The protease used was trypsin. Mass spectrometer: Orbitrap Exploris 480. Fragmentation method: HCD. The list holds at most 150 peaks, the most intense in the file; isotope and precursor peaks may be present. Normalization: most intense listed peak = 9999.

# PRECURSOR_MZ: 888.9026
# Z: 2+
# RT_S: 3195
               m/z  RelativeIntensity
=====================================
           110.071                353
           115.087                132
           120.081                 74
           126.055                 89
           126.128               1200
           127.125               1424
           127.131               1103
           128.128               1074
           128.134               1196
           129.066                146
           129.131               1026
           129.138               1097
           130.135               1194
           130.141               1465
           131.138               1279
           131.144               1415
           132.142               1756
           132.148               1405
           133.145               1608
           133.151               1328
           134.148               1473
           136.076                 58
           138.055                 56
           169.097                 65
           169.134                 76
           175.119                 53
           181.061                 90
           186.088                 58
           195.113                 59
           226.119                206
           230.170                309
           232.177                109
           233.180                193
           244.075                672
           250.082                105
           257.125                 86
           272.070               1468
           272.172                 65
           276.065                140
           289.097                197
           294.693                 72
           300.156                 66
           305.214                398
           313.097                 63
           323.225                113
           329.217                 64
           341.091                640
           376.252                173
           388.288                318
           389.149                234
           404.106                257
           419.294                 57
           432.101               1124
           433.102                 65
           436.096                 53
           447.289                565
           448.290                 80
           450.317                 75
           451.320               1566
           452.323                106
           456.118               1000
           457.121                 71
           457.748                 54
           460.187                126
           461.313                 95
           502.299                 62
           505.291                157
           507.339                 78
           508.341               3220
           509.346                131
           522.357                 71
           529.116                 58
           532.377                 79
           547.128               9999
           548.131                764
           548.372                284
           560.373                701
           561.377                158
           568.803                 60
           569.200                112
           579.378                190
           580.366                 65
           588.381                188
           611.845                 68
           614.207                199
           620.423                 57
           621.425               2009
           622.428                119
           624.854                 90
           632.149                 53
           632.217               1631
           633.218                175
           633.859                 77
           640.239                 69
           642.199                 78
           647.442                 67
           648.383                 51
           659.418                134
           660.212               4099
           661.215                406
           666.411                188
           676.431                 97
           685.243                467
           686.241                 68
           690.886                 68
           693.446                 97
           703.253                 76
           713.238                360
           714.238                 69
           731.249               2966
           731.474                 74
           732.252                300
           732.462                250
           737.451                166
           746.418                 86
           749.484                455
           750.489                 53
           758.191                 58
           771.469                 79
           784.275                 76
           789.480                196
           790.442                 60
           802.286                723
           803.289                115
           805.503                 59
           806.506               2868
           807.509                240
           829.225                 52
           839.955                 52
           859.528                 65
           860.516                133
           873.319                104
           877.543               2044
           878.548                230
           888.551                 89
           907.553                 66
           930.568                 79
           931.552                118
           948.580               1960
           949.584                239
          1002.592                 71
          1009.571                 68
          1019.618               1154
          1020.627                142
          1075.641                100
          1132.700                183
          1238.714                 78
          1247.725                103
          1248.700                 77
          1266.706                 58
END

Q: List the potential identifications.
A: [Acetyl]-S[Phospho]C[Carbamidomethyl]C[Carbamidomethyl]DLAAAGQLGK[TMTpro] (confidence 99%)

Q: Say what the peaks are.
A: 451.320 -> y(1), 508.341 -> y(2), 621.425 -> y(3), 749.484 -> y(4), 806.506 -> y(5), 877.543 -> y(6), 948.580 -> y(7), 1019.618 -> y(8), 1132.700 -> y(9), 1247.725 -> y(10), 758.191 -> b(5), 829.225 -> b(6), 731.474 -> y(4)-H2O, 732.462 -> y(4)-NH3, 789.480 -> y(5)-NH3, 860.516 -> y(6)-NH3, 931.552 -> y(7)-NH3, 1002.592 -> y(8)-NH3, 272.070 -> b(2)-H3PO4, 432.101 -> b(3)-H3PO4, 547.128 -> b(4)-H3PO4, 660.212 -> b(5)-H3PO4, 731.249 -> b(6)-H3PO4, 802.286 -> b(7)-H3PO4, 873.319 -> b(8)-H3PO4, 129.066 -> AG internal, 186.088 -> GQ internal, 257.125 -> AGQ internal, 276.065 -> C[Carbamidomethyl]D internal, 300.156 -> DLA internal, 389.149 -> C[Carbamidomethyl]DL internal, 436.096 -> C[Carbamidomethyl]C[Carbamidomethyl]D internal, 460.187 -> C[Carbamidomethyl]DLA internal, 305.214 -> cleaved tag, 126.128 -> reporter, 127.125 -> reporter, 127.131 -> reporter, 128.128 -> reporter, 128.134 -> reporter, 129.131 -> reporter, 129.138 -> reporter, 130.135 -> reporter, 130.141 -> reporter, 131.138 -> reporter, 131.144 -> reporter, 132.142 -> reporter, 132.148 -> reporter, 133.145 -> reporter, 133.151 -> reporter, 134.148 -> reporter, 433.102 -> b(3)-H3PO4 iso1, 452.323 -> y(1) iso1, 509.346 -> y(2) iso1, 548.131 -> b(4)-H3PO4 iso1, 622.428 -> y(3) iso1, 661.215 -> b(5)-H3PO4 iso1, 732.252 -> b(6)-H3PO4 iso1, 750.489 -> y(4) iso1, 803.289 -> b(7)-H3PO4 iso1, 807.509 -> y(5) iso1, 878.548 -> y(6) iso1, 949.584 -> y(7) iso1, 1020.627 -> y(8) iso1

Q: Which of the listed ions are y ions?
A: y1, y2, y3, y4, y5, y6, y7, y8, y9 and y10.